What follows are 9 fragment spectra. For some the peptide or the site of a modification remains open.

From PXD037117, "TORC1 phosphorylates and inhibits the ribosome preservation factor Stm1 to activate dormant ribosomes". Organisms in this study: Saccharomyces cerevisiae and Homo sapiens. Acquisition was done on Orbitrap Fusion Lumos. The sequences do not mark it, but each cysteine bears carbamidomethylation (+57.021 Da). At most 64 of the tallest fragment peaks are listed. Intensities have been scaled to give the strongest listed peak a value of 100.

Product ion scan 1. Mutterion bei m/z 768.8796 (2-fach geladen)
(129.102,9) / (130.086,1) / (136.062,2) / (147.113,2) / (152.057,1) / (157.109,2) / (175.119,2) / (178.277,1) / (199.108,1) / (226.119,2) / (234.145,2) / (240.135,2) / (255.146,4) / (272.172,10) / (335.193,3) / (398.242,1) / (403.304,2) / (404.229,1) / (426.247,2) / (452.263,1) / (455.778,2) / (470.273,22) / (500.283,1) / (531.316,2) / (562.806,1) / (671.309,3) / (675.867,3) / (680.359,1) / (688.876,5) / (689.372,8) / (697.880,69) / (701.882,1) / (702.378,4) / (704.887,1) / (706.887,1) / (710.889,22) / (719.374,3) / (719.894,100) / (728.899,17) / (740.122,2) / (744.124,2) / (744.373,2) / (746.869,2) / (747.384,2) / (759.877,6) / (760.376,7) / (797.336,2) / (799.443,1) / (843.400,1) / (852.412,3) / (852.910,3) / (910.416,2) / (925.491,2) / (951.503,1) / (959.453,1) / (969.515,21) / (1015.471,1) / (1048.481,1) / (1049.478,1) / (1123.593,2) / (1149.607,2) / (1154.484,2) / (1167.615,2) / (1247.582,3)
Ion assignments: -
Ranked matches: no peptide assigned
Precursor neutral mass: 1535.745 Da

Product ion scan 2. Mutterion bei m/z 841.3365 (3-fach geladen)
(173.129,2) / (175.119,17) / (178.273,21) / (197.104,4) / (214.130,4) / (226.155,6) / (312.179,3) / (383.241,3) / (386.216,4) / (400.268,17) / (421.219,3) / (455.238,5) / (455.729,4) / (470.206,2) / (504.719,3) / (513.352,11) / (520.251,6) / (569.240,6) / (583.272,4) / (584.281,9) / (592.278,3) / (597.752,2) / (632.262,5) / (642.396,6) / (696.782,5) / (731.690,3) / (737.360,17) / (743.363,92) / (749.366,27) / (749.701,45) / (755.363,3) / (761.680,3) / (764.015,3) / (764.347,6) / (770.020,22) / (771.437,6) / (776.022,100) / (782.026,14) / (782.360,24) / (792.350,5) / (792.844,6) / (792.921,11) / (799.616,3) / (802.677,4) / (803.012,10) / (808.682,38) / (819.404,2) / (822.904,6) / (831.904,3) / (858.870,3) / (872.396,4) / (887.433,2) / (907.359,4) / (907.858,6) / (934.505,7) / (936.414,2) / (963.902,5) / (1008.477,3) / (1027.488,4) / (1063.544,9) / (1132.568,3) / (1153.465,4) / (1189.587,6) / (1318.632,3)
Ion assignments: 808.682 precursor-98^3; 400.268 y3; 175.119 y1; 513.352 y4; 584.281 b6-98; 1063.544 y8; 934.505 y7; 569.240 b10-98^2; 1189.587 y10-98; 642.396 y5; 771.437 y6; 455.238 b5-98; 214.130 b2; 386.216 b4; 197.104 b2-17; 504.719 b9-98^2; 1318.632 y11-98; 1132.568 y9-98; 421.219 b8-98^2; 383.241 y3-17; 936.414 y15-98^2; 470.206 b8^2; 597.752 b11-98^2
Ranked matches:
1. GRTAS(ph)ETRS(ph)EGS(ph)EYEEIPKR - probable
2. GRT(ph)ASETRS(ph)EGS(ph)EYEEIPKR - unlikely
These differ only in where the modification sits.
Formula: C93H155N30O46P3
Precursor neutral mass: 2520.988 Da
Residues whose order the peaks leave open: G1-R2, T3-A4, S5-R8, S9-S12, P18-K19

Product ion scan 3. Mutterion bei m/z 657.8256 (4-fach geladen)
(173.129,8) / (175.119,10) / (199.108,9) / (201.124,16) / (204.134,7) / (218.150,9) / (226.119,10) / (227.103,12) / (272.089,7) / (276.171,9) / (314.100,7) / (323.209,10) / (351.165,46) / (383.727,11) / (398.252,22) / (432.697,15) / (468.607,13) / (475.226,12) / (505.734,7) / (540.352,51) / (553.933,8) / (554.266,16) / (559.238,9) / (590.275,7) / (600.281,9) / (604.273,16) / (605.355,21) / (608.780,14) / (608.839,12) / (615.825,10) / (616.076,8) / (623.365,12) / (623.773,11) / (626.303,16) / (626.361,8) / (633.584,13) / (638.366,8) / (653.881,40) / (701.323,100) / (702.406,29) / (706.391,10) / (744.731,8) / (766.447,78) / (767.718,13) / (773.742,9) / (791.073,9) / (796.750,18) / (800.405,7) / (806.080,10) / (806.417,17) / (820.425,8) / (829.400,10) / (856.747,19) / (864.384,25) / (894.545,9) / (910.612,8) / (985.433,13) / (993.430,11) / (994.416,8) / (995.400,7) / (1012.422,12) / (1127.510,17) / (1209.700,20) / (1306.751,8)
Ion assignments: -
Ranked matches: no confident match
Precursor neutral mass: 2627.273 Da

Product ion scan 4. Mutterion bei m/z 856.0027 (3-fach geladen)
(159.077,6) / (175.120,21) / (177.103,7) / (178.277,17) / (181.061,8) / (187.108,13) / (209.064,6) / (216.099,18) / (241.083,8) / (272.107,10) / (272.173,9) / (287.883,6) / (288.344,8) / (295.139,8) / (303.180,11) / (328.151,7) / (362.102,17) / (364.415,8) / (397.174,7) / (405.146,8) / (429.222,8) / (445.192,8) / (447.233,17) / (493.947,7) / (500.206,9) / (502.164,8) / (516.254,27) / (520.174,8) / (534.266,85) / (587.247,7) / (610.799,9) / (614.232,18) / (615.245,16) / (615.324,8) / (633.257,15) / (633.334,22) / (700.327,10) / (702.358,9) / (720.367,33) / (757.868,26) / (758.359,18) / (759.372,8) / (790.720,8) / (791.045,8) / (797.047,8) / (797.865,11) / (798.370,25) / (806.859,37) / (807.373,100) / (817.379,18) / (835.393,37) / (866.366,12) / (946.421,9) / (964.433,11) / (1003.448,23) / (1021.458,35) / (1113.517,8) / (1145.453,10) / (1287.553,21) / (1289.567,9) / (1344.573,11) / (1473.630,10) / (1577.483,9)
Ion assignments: 534.266 y5; 835.393 y8; 1021.458 y10; 720.367 y7; 516.254 y5-18; 1003.448 y10-18; 633.334 y6; 175.120 y1; 216.099 internal-SQ; 817.379 y8-18; 362.102 internal-MDD; 447.233 y4; 615.245 b6-18; 633.257 b6; 187.108 internal-SV; 964.433 y9; 303.180 y2; 272.107 b3-18; 1145.453 b11-18; 702.358 y7-18; 946.421 y9-18; 405.146 b4; 615.324 y6-18; 520.174 b5; 429.222 y4-18; 502.164 b5-18; 159.077 b2
Ranked matches:
1. GTMDDISQEEGS(ph)SQGEDSVSGSQR - possible
2. GTMDDISQEEGSS(ph)QGEDSVSGSQR - unlikely
3. GTMDDIS(ph)QEEGSSQGEDSVSGSQR - unlikely
These differ only in where the modification sits.
Precursor neutral mass: 2564.986 Da

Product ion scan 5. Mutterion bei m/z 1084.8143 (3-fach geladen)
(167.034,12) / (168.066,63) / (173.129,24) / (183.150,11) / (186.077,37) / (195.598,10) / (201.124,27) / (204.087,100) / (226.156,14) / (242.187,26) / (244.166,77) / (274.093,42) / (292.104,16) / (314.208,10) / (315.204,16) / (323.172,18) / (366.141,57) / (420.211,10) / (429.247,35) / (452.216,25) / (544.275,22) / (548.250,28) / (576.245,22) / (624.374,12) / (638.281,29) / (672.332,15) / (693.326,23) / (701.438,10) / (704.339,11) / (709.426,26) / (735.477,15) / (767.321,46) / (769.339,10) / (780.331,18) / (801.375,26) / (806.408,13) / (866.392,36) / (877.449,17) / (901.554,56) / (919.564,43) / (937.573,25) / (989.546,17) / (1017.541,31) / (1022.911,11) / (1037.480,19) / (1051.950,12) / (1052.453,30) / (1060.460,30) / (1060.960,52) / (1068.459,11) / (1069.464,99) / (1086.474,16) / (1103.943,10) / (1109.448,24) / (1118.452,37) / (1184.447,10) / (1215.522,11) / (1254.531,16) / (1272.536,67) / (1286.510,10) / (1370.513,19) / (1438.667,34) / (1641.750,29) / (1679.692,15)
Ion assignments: 244.166 y2; 1272.536 y12-98; 919.564 b9-98; 429.247 y4; 1017.541 b9; 638.281 internal-PPQEGE; 201.124 b2; 801.375 y7; 709.426 b7-98; 452.216 internal-PPQE; 173.129 a2; 544.275 y5; 576.245 internal-PST(ph)PI; 1370.513 y12; 323.172 internal-PPQ; 989.546 a9; 315.204 y3; 1086.474 y10-98; 672.332 y6; 226.156 y2-18; 1215.522 y11-98; 314.208 b3; 1184.447 y10
Ranked matches:
1. SILKPST(ph)PIPPQEGEEVGES(ph)SEEQDNAPK - unlikely
2. SILKPST(ph)PIPPQEGEEVGESS(ph)EEQDNAPK - unlikely
3. SILKPS(ph)TPIPPQEGEEVGES(ph)SEEQDNAPK - unlikely
4. SILKPS(ph)TPIPPQEGEEVGESS(ph)EEQDNAPK - unlikely
These differ only in where the modification sits.
Precursor neutral mass: 3251.421 Da

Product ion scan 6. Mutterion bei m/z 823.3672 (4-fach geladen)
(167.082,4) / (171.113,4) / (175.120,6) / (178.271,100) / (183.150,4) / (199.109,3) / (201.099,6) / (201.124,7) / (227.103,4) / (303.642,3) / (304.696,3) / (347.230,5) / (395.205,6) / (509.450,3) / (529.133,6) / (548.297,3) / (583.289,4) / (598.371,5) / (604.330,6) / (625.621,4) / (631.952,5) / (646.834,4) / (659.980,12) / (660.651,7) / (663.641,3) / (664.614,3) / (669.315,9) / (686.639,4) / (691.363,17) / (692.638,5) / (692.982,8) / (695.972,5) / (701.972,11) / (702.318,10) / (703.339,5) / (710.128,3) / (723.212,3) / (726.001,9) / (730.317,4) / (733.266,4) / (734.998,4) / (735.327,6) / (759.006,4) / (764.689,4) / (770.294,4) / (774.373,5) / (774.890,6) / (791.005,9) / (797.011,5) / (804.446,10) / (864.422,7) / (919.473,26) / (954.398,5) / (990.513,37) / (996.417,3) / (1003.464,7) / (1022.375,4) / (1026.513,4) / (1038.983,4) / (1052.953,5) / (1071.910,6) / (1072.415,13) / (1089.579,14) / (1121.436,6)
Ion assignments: -
Ranked matches: not identified
Precursor neutral mass: 3289.440 Da

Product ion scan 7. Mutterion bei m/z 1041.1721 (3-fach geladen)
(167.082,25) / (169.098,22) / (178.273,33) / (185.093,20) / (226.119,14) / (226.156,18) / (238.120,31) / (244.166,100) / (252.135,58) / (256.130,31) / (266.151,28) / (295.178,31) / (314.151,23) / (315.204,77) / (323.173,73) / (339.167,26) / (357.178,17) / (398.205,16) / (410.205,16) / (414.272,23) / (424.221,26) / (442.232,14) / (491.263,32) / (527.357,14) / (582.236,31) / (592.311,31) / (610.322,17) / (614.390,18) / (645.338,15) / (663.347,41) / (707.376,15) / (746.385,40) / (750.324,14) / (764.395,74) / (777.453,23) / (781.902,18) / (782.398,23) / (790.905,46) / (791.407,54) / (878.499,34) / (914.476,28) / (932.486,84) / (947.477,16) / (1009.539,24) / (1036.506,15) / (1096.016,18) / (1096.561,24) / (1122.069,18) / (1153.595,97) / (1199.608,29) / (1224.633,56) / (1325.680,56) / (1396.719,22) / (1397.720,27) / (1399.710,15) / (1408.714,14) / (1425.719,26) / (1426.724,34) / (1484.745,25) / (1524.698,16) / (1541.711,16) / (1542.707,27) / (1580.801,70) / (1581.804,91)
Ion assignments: 244.166 y2; 1153.595 y11; 1581.804 y16 isotope; 932.486 b11; 315.204 y3; 764.395 b9; 323.173 b4; 1580.801 y16; 252.135 b3; 1224.633 y12; 1325.680 y13; 791.407 y16^2 isotope; 790.905 y16^2; 663.347 b8; 746.385 b9-18; 878.499 y8; 491.263 b6; 295.178 a4; 592.311 b7; 256.130 internal-PSA; 238.120 internal-PSA-18; 1199.608 b14-98; 914.476 b11-18; 266.151 internal-PPA; 1542.707 b16 isotope; 1397.720 y14 isotope; 167.082 internal-PS-18; 1009.539 y9; 414.272 y4; 777.453 y7; 782.398 y16-17^2; 169.098 internal-PA; 1396.719 y14; 185.093 internal-PS; 781.902 y16-18^2; 614.390 y6; 226.156 y2-18; 357.178 internal-PSAT; 947.477 y19-98^2; 1541.711 b16; 645.338 b8-18; 527.357 y5; 442.232 internal-PATAT
Ranked matches:
1. GPPAPATATPAPTS(ph)PFPSATAGSMTYSLVAPK - probable
Formula: C137H214N33O46PS
Precursor neutral mass: 3120.494 Da
Residues whose order the peaks leave open: G1-P3, P5-A6, P10-A11, P12-F16, P17-S18, G22-S23, P31-K32

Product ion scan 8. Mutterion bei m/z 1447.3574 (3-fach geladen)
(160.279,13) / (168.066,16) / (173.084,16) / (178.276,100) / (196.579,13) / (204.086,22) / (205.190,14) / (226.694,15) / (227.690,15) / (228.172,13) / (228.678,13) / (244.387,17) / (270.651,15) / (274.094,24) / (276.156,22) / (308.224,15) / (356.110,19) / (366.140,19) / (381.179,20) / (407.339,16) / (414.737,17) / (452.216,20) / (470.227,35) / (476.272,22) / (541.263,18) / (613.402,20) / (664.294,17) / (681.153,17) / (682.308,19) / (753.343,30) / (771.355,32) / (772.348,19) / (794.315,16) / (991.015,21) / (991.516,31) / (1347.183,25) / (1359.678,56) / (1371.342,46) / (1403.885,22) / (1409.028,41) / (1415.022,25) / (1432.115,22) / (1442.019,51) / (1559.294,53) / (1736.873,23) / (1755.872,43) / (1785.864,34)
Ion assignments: -
Ranked matches: no peptide assigned
Precursor neutral mass: 4339.050 Da

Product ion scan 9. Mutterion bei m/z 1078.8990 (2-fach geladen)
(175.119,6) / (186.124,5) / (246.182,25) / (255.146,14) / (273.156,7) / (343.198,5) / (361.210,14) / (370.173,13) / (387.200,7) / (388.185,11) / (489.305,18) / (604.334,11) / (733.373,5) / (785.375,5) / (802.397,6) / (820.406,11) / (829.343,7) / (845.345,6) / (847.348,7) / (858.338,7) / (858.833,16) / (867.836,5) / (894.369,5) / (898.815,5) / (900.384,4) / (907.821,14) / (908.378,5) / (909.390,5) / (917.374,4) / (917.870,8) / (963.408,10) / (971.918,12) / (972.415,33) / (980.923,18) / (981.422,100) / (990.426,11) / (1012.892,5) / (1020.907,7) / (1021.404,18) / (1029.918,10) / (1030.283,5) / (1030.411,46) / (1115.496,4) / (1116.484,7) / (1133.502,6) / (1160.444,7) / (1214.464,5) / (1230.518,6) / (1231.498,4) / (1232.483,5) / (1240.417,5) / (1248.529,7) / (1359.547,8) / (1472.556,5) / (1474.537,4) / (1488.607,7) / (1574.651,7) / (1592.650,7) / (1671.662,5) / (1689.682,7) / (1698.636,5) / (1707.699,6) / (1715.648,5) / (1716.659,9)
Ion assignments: 246.182 y2; 489.305 y4; 255.146 b3-18; 361.210 y3; 370.173 b4-17; 604.334 y5; 1029.918 precursor-98^2; 1248.529 y11-98; 273.156 b3; 387.200 b4; 802.397 y7-98; 1133.502 y10-98; 733.373 y6; 343.198 y3-18; 1240.417 b11-17; 1214.464 y10-17; 898.815 b15^2; 1698.636 b15-98; 900.384 y7
Ranked matches:
1. SGKNS(ph)QEDSEDS(ph)EDKDVK - possible
2. SGKNS(ph)QEDS(ph)EDSEDKDVK - unlikely
3. S(ph)GKNSQEDSEDS(ph)EDKDVK - unlikely
These differ only in where the modification sits.
Precursor neutral mass: 2155.783 Da